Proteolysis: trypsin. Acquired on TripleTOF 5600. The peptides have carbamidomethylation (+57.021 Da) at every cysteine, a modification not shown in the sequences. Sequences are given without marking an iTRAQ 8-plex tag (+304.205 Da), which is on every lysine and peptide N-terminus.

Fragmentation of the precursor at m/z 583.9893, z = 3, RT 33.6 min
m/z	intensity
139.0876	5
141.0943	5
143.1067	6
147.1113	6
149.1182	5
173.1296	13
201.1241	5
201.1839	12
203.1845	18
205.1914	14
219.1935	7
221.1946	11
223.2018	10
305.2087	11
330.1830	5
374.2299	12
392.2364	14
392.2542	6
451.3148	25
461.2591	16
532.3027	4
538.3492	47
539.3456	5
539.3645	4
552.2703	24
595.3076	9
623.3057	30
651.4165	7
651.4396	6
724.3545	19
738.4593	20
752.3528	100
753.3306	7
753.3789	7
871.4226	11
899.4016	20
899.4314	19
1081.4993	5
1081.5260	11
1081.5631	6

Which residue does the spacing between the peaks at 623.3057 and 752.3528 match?
With a residue mass of 129.0426, glutamate (E) matches the gap of 129.0471.

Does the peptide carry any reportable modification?
No modifications to list.

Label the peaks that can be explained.
y1	451.3148
y2	538.3492
y3	651.4396
y4	738.4593
b1	392.2364
b2	552.2703
b3	623.3057
b4	752.3528
b5	899.4314
b7-H2O	1081.5260
a3	595.3076
a4	724.3545
a5	871.4226
internal LS-CO	173.1296
internal LS	201.1241
cleaved tag	305.2087

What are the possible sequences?
SCAEFLSLSK
Probability: 99%